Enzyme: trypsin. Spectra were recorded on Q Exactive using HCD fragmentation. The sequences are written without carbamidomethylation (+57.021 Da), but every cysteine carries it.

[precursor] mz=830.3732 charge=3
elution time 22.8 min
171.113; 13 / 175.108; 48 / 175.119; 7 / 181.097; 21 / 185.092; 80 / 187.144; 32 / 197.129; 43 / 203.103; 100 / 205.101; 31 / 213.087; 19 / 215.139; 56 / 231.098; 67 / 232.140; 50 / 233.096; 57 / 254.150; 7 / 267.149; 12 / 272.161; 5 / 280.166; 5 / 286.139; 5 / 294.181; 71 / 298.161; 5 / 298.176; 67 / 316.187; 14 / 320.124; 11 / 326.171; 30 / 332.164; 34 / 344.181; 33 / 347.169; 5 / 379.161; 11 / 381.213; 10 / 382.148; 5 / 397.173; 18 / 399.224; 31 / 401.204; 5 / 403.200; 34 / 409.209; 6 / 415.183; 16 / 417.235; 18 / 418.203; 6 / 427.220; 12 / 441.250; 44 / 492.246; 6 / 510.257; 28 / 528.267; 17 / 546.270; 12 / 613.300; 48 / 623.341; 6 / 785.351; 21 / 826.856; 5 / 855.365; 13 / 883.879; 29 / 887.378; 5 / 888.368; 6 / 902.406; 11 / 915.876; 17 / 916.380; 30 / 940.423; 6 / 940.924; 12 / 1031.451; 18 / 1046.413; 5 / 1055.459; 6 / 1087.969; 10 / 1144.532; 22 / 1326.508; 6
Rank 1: TTITELGGGGGGGGGGM(ox)RGDGDGDFFK [90%]
Modified residues: oxidation on M17 | Calculated mass: 2488.0925 Da | Precursor mass error: +2.1 ppm
Marked peaks: 294.18 y(2) +FK | 441.25 y(3) +F | 613.30 y(5) +GD | 785.35 y(7) +GD | 915.88 y(21)²⁺ | 203.10 b(2) +TT | 316.19 b(3) +I | 417.24 b(4) +T | 883.88 y(21)-CH4SO²⁺ | 185.09 b(2)-H2O | 298.18 b(3)-H2O | 399.22 b(4)-H2O | 528.27 b(5)-H2O | 175.11 a(2) | 171.11 internal LG | 187.14 internal TI-CO | 197.13 internal TI-H2O | 213.09 internal TE-H2O | 215.14 internal TI | 231.10 internal TE | 320.12 internal GDF | 326.17 internal ITE-H2O | 344.18 internal ITE | 401.20 internal TELG | 916.38 y(21)²⁺ 13C